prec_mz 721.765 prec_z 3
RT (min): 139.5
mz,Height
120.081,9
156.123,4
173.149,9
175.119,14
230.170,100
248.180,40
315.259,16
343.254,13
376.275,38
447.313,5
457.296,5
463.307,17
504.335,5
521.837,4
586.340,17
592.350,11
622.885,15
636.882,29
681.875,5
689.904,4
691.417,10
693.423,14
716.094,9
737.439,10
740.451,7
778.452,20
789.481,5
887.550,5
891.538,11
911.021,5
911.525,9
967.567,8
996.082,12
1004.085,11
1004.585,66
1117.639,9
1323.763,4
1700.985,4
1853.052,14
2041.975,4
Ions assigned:
230.17 cleaved tag
315.26 a1
343.25 b1
376.28 y1
457.30 b2
463.31 y2
521.84 b5++
586.34 b3
592.35 y3
636.88 b7++
691.42 y4
693.42 b8++
716.09 precursor-NH3+++
778.45 y5
789.48 y10++
891.54 y6
911.02 y12++
911.53 y12++ isotope
1700.99 b11
Sequences that fit:
  [+229.1629]-INEVK[+229.1629]TEISVESK[+229.1629], 99%
Modifications: a TMT 6/10/11-plex tag on the N-terminus, a TMT 6/10/11-plex tag on K5 and a TMT 6/10/11-plex tag on K13 | Elemental formula: C87[13C]12H170N19[15N]3O30 | Matched intensity: 57% | Backbone bonds with an ion: 10 of 12 | Taxon: Homo sapiens | Measured neutral mass: 2162.273 Da | Residues whose order the peaks leave open: V4-K5, T6-E7

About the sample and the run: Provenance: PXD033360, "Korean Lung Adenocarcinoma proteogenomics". The specimen is from Homo sapiens. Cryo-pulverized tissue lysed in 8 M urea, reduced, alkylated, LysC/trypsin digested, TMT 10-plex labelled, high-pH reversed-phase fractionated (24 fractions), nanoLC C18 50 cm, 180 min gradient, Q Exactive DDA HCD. Recorded for this sample: material: lung tissue; clinical group: never-smoker lung adenocarcinoma without EGFR or ALK alteration; extract: tryptic peptides, high-pH reversed-phase fraction, global proteome; fraction: 22. The sample was digested using trypsin. Spectra were recorded on Q Exactive using HCD fragmentation.